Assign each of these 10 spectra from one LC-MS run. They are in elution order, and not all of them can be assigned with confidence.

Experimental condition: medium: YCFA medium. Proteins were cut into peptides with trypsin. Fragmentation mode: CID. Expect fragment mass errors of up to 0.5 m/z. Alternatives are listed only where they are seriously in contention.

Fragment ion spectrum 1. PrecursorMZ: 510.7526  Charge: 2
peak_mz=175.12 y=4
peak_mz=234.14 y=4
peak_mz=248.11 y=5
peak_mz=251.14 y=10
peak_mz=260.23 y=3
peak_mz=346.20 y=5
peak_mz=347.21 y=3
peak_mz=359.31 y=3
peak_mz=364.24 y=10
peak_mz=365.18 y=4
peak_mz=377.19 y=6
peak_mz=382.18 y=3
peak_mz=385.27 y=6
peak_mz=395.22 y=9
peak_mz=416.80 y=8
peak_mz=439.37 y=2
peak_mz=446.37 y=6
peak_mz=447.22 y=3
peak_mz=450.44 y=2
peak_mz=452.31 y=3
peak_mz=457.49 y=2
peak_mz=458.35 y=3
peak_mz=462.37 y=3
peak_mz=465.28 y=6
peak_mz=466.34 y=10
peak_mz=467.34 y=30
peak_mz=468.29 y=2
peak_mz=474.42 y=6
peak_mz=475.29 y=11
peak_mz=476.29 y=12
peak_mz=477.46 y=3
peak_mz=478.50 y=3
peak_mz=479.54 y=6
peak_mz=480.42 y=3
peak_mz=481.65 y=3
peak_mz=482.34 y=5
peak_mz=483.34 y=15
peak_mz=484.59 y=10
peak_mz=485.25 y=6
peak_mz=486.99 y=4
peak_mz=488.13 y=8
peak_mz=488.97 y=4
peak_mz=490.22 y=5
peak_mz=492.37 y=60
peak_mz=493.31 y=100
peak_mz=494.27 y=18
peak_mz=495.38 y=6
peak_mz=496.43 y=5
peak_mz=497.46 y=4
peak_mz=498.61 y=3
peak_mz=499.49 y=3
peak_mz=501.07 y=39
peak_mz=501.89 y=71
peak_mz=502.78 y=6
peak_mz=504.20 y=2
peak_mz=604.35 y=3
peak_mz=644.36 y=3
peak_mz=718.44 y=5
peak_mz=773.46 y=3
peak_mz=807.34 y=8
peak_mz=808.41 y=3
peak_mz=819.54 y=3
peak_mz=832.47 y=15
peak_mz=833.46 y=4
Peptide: STNNNIETK
Confidence in the match: 85%
Intensity explained: 25% | Protein: TRAP transporter, 4TM/12TM fusion protein (SAMN02745229_03592, A0A1M6DSZ4)
Ions assigned:
m/z 248.11: y2
m/z 377.19: y3
m/z 416.80: y7^2+
m/z 467.34: y8^2+
m/z 490.22: y4
m/z 501.89: p-H2O^2+
m/z 604.35: y5
m/z 644.36: b6
m/z 718.44: y6
m/z 773.46: b7
m/z 832.47: y7
m/z 833.46: y7 13C

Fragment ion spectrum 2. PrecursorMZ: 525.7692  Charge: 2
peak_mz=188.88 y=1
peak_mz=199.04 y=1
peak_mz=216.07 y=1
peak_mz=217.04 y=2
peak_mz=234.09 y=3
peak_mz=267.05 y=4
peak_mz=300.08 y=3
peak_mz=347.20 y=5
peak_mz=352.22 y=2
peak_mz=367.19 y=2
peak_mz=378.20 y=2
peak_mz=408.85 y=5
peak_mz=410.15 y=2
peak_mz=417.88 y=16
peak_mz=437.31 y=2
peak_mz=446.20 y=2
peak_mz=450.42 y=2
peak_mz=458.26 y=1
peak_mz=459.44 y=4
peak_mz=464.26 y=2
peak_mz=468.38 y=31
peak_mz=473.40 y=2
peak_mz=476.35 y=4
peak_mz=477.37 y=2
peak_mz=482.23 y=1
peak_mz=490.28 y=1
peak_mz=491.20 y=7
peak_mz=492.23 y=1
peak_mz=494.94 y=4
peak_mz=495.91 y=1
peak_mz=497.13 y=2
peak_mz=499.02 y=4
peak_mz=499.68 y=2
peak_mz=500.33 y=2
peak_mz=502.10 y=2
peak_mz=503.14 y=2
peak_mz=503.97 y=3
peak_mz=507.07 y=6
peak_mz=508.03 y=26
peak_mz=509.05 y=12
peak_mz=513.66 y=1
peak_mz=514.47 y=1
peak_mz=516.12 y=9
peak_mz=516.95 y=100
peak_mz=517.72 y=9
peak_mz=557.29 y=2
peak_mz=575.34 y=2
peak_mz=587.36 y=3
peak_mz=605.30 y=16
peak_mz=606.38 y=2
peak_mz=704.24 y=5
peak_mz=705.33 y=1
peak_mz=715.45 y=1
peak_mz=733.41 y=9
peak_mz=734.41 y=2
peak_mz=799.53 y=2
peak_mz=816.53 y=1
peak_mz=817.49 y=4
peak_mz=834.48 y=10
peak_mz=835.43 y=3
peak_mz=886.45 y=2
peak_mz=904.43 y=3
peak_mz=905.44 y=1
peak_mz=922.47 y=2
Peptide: DTTKEELSK
Confidence in the match: 99%
Intensity explained: 61% | Protein: Simple sugar transport system ATP-binding protein (SAMN02745229_00492, A0A1M5T559)
Ions assigned:
m/z 234.09: y2
m/z 300.08: b3-H2O
m/z 347.20: y3
m/z 367.19: y6^2+
m/z 417.88: y7^2+
m/z 468.38: y8^2+
m/z 476.35: y4
m/z 516.95: p-H2O^2+
m/z 575.34: b5
m/z 587.36: y5-H2O
m/z 605.30: y5
m/z 606.38: y5 13C
m/z 704.24: b6
m/z 705.33: b6 13C
m/z 733.41: y6
m/z 734.41: y6 13C
m/z 834.48: y7
m/z 835.43: y7 13C
m/z 886.45: b8-H2O
m/z 904.43: b8
m/z 905.44: b8 13C

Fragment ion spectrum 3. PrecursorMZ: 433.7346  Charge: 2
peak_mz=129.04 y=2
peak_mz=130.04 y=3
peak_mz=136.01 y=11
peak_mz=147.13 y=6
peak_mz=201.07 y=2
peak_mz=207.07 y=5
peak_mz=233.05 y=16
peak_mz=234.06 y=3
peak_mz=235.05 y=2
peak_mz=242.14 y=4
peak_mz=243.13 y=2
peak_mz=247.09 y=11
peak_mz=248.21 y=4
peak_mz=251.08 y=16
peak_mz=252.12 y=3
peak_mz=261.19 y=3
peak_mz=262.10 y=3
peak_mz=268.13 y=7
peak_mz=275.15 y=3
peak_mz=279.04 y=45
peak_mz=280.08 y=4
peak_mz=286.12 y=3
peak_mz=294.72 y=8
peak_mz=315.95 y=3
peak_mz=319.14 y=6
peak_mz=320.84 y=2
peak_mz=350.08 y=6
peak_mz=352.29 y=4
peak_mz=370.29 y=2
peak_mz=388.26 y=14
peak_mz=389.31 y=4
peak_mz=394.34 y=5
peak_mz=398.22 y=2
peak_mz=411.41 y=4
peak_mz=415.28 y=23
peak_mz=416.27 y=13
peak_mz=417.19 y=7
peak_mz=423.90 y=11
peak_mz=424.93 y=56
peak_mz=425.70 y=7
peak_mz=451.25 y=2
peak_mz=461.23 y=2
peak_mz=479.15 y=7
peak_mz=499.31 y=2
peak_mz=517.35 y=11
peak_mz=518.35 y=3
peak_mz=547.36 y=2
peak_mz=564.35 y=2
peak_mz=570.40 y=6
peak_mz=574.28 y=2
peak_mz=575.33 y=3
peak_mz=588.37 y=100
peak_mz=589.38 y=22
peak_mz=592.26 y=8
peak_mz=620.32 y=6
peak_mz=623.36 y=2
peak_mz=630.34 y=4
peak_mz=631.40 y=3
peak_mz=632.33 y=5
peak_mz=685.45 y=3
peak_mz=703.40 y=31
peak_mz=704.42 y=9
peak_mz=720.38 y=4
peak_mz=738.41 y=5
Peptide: YDAELKK
Confidence in the match: 95%
Intensity explained: 64%
Ions assigned:
m/z 130.04: y1-NH3
m/z 147.13: y1
m/z 251.08: a2
m/z 275.15: y2
m/z 279.04: b2
m/z 294.72: y5^2+
m/z 350.08: b3
m/z 370.29: y3-H2O
m/z 388.26: y3
m/z 389.31: y3 13C
m/z 424.93: p-H2O^2+
m/z 461.23: b4-H2O
m/z 479.15: b4
m/z 499.31: y4-H2O
m/z 517.35: y4
m/z 518.35: y4 13C
m/z 570.40: y5-H2O
m/z 574.28: b5-H2O
m/z 588.37: y5
m/z 589.38: y5 13C
m/z 592.26: b5
m/z 685.45: y6-H2O
m/z 703.40: y6
m/z 704.42: y6 13C
m/z 720.38: b6

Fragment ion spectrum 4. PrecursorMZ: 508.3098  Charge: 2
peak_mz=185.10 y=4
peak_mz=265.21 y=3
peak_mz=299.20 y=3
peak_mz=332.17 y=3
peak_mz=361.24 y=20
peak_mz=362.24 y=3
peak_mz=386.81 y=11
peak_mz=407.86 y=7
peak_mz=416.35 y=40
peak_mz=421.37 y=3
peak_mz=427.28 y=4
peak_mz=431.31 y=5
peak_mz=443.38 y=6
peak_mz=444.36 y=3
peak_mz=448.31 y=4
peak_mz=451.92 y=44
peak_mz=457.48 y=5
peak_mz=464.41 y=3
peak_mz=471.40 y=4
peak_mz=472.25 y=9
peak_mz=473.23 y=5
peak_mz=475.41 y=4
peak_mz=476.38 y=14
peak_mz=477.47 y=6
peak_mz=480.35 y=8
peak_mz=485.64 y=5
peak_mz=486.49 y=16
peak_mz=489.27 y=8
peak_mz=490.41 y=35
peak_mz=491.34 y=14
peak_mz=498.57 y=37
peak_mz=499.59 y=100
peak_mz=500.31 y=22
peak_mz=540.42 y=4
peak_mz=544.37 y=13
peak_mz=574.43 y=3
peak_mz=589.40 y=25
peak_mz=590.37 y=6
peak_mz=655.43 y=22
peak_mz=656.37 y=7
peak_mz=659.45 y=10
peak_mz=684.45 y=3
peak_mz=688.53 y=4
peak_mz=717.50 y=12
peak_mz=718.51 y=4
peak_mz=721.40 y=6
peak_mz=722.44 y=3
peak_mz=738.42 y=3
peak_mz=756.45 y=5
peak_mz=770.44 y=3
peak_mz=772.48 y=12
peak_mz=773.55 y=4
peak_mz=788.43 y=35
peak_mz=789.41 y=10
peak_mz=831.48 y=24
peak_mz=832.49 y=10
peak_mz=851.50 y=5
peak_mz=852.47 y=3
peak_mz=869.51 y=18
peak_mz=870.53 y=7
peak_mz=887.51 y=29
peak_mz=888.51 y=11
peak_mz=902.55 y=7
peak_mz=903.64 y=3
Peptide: IANKLDTLK
Confidence in the match: 99%
Intensity explained: 52% | Protein: Oligopeptide transport system ATP-binding protein (SAMN02745229_00300, A0A1M5QFY1)
Ions assigned:
m/z 185.10: b2
m/z 299.20: b3
m/z 361.24: y3
m/z 362.24: y3 13C
m/z 416.35: y7^2+
m/z 427.28: b4
m/z 451.92: y8^2+
m/z 476.38: y4
m/z 477.47: y4 13C
m/z 499.59: p-H2O^2+
m/z 540.42: b5
m/z 589.40: y5
m/z 590.37: y5 13C
m/z 655.43: b6
m/z 656.37: b6 13C
m/z 717.50: y6
m/z 718.51: y6 13C
m/z 738.42: b7-H2O
m/z 756.45: b7
m/z 831.48: y7
m/z 832.49: y7 13C
m/z 851.50: b8-H2O
m/z 869.51: b8
m/z 870.53: b8 13C
m/z 902.55: y8
m/z 903.64: y8 13C

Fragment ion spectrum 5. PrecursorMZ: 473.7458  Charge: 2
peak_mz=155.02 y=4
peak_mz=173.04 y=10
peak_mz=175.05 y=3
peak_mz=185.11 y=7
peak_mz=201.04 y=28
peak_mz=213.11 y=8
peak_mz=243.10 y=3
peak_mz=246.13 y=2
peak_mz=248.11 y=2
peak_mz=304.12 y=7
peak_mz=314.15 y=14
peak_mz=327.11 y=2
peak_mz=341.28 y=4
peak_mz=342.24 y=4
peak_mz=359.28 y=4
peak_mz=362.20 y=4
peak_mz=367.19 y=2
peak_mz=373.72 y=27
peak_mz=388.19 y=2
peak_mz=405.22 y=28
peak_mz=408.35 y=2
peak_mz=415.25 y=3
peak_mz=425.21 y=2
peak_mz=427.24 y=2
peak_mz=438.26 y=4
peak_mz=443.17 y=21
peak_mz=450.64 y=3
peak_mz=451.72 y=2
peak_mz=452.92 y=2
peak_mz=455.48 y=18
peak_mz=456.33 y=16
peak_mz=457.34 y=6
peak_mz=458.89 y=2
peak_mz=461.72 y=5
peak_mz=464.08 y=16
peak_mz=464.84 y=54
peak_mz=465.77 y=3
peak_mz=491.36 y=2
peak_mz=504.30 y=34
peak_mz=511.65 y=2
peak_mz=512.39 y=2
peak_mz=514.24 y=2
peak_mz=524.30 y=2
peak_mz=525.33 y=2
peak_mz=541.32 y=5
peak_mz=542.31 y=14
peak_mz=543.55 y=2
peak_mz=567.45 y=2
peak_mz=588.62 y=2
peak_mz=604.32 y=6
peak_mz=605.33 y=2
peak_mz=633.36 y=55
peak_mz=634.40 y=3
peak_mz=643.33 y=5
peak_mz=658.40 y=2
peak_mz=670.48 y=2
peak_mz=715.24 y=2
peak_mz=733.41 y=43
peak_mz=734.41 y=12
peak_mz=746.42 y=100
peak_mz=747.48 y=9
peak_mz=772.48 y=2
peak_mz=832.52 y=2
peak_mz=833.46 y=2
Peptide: AELEVTER
Confidence in the match: 98%
Intensity explained: 66%
Ions assigned:
m/z 173.04: a2
m/z 175.05: y1
m/z 201.04: b2
m/z 304.12: y2
m/z 314.15: b3
m/z 373.72: y6^2+
m/z 405.22: y3
m/z 415.25: a4
m/z 425.21: b4-H2O
m/z 438.26: y7^2+
m/z 443.17: b4
m/z 464.84: p-H2O^2+
m/z 504.30: y4
m/z 524.30: b5-H2O
m/z 542.31: b5
m/z 633.36: y5
m/z 634.40: y5 13C
m/z 643.33: b6
m/z 746.42: y6
m/z 747.48: y6 13C
m/z 772.48: b7

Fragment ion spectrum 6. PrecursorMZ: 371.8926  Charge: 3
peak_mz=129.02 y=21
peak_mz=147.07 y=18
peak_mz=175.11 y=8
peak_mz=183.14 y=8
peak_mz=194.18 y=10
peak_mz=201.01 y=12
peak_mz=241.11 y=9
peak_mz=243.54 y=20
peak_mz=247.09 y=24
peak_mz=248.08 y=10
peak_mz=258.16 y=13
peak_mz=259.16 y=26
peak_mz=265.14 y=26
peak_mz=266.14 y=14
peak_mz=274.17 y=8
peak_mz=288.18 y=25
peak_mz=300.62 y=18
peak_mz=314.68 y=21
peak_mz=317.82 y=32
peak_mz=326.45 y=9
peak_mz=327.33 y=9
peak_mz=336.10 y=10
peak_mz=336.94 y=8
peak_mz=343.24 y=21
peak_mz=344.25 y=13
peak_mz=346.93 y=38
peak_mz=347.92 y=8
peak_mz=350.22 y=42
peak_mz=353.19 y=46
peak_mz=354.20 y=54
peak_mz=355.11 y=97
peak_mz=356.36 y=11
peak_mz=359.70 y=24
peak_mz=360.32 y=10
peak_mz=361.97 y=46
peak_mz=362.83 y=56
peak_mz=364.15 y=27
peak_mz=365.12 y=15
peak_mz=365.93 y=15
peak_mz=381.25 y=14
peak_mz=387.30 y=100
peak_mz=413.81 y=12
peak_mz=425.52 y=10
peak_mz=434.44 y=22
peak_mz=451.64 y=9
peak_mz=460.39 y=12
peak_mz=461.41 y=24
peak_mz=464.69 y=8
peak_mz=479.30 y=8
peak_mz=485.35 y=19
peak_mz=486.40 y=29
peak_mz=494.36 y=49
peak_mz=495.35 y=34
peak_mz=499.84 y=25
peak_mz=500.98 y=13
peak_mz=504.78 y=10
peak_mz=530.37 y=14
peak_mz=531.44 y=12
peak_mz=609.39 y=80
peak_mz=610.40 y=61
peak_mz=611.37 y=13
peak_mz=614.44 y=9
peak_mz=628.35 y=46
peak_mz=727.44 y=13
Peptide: IKDGDVVVIR
Confidence in the match: 90%
Intensity explained: 20% | Protein: Dihydroxy-acid dehydratase (ilvD, A0A1M5PMW5)
Ions assigned:
m/z 175.11: y1
m/z 265.14: b5^2+
m/z 288.18: y2
m/z 314.68: b6^2+
m/z 364.15: b7^2+
m/z 387.30: y3
m/z 413.81: b8^2+
m/z 486.40: y4
m/z 628.35: b6
m/z 727.44: b7

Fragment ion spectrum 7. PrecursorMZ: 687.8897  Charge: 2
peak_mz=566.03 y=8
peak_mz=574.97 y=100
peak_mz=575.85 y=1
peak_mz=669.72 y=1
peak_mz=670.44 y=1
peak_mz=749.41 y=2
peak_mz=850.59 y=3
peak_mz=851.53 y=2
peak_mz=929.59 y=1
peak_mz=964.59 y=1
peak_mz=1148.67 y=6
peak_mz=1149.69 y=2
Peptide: LLPSNTGAGYILR
Confidence in the match: 90%
Intensity explained: 94% | Protein: Alanine--tRNA ligase (alaS, A0A1M5ZIY5)
Ions assigned:
m/z 566.03: y11-H2O^2+
m/z 574.97: y11^2+
m/z 850.59: y8
m/z 851.53: y8 13C
m/z 1148.67: y11
m/z 1149.69: y11 13C

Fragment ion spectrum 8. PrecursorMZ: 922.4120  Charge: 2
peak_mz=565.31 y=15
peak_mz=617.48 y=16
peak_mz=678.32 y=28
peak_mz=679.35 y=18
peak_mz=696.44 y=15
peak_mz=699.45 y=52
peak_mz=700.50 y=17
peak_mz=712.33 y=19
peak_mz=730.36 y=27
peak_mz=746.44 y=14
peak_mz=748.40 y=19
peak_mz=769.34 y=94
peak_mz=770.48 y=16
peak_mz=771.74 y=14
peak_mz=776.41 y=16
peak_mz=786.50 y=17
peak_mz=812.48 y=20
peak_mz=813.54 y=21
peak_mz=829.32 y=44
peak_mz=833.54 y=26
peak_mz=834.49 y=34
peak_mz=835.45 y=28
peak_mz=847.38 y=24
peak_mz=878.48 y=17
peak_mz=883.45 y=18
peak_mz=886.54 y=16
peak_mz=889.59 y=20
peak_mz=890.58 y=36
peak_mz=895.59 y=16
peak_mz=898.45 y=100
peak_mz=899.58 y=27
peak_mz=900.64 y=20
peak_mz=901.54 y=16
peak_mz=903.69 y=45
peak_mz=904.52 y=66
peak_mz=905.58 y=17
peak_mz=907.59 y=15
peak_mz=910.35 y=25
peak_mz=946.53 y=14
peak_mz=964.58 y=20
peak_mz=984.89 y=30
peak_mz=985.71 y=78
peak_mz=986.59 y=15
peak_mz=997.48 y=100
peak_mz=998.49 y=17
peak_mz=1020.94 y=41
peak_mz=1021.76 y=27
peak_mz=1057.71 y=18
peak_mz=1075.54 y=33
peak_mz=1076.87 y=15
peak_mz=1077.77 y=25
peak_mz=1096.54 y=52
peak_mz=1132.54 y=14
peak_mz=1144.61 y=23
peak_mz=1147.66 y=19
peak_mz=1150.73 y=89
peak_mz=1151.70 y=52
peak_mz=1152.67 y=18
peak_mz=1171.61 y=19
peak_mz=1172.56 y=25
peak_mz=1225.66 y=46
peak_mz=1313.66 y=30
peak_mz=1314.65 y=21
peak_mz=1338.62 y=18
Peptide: unassigned

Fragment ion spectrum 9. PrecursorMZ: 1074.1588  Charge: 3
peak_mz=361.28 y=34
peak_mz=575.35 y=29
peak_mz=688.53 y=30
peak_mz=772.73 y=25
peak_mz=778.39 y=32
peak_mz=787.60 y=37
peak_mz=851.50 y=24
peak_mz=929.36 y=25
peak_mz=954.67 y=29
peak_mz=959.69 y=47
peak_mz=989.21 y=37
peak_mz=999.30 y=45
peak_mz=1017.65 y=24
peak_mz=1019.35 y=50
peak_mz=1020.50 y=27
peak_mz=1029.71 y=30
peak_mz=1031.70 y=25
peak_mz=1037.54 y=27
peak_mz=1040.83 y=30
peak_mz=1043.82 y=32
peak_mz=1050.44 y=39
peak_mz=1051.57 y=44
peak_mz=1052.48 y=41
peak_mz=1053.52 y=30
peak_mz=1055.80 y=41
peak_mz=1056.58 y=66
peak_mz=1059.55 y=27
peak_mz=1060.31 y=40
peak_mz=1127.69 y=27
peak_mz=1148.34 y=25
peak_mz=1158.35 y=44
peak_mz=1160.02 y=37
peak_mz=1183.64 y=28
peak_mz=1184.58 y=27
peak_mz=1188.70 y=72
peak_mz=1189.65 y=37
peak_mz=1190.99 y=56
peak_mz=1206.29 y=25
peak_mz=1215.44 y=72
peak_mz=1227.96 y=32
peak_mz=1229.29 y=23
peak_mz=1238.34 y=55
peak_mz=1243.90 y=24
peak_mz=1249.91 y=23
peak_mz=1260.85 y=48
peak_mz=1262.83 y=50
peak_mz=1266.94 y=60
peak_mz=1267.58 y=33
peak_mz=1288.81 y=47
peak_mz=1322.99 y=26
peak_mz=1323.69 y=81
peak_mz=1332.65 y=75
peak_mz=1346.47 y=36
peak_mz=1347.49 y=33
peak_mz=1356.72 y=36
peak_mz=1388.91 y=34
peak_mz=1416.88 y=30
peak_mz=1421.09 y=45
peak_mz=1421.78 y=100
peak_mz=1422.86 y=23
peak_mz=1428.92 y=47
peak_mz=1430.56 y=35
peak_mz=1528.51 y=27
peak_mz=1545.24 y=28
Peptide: not identified

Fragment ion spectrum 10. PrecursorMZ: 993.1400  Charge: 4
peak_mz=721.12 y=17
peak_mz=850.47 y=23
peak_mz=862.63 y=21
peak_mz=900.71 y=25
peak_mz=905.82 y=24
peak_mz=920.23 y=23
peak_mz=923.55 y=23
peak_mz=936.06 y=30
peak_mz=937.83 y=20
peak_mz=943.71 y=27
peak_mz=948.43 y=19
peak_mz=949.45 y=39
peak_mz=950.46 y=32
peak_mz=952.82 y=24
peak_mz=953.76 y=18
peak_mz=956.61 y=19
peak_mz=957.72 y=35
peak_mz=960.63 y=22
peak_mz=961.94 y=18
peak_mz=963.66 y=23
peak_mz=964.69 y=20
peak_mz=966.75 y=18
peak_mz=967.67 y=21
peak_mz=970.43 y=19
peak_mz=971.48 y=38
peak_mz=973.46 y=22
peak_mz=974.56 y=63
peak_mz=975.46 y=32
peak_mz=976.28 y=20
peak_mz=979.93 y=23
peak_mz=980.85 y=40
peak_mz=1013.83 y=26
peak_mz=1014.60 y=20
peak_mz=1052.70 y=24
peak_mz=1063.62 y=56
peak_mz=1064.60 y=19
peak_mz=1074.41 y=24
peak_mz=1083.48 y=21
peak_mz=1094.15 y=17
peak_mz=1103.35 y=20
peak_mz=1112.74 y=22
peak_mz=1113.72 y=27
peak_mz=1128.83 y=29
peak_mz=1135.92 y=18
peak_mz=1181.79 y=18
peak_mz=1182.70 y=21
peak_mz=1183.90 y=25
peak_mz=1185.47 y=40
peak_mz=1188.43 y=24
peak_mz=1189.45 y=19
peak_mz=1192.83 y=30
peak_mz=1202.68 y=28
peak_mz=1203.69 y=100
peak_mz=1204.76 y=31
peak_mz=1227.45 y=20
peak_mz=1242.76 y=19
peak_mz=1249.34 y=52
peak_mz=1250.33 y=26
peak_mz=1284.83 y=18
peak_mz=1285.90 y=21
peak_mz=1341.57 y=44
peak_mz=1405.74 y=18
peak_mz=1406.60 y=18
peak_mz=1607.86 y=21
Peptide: unidentified